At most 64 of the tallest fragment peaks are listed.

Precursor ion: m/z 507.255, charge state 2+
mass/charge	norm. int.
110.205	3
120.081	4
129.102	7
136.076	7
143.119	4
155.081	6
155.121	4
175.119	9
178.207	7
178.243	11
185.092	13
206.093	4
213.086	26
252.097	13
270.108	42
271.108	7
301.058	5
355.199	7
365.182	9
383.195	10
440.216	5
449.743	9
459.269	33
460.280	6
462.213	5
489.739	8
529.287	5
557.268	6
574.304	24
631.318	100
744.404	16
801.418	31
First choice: DPGLGN(deam)GGLGR
Conf.: 0.99
Alternatives: none found
Modified residues: deamidation on N6; Elemental formula: C41H68N14O16; Matched intensity: 80%; Cleavages seen: 7 of 10; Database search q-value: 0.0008; Order not fixed by the main ion series: G7-G10
Peak annotations:
155.08  internal-PG
175.12  y1
185.09  a2
213.09  b2
252.10  b3-H2O
270.11  b3
355.20  a4
365.18  b4-H2O
383.20  b4
440.22  b5
449.74  y10++
459.27  y5
557.27  y6-NH3
574.30  y6
631.32  y7
744.40  y8
801.42  y9

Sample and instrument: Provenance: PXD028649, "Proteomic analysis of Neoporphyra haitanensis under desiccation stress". The sample was sourced from Pyropia haitanensis. Sample details: material: thalli; treatment: desiccation to 5% relative water content. Digestion: trypsin. The peptide ions were fragmented by HCD; the mass spectrometer was Orbitrap Fusion Lumos.